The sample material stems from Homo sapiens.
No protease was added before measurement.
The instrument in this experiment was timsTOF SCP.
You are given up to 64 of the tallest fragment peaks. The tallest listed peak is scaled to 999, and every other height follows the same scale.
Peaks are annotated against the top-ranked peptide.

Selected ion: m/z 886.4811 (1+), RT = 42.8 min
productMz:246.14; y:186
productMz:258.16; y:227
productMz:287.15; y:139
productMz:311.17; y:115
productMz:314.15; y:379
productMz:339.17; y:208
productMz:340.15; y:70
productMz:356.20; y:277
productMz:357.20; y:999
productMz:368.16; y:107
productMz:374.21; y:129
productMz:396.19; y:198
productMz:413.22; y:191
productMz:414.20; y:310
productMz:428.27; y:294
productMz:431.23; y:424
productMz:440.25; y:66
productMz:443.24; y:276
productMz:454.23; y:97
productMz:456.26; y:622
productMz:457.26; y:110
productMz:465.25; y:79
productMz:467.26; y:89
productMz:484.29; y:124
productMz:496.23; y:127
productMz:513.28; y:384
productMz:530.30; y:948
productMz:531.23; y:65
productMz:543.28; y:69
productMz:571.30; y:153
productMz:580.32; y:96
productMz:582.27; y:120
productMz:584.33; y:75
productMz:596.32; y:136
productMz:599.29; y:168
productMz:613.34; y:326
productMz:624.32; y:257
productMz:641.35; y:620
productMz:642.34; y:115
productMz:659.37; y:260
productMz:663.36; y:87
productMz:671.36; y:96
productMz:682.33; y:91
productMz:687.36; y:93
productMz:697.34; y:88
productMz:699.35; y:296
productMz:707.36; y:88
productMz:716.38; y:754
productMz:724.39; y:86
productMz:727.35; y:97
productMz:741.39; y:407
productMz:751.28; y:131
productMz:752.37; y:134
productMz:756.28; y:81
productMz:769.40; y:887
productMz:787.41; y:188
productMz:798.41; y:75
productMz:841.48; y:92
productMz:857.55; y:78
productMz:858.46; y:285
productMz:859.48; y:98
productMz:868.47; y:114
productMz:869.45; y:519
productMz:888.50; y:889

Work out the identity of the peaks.
314.15 → internal-GQQ
356.20 → y3-H2O
357.20 → b3
374.21 → y3
413.22 → y4-H2O
414.20 → y4-NH3
428.27 → a4
431.23 → y4
456.26 → b4
457.26 → b4 iso1
513.28 → b5
530.30 → y5
613.34 → a6
624.32 → b6-NH3
641.35 → b6
642.34 → b6 iso1
699.35 → y6-NH3
716.38 → y6
752.37 → b7-NH3
769.40 → b7
787.41 → y7
868.47 → prec-H2O
869.45 → prec-NH3

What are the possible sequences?
1) VAWVGQQV (99%)

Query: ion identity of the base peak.
You are looking at b3 at m/z 357.20, which corresponds to the first 3 residues (VAW), charge 1+.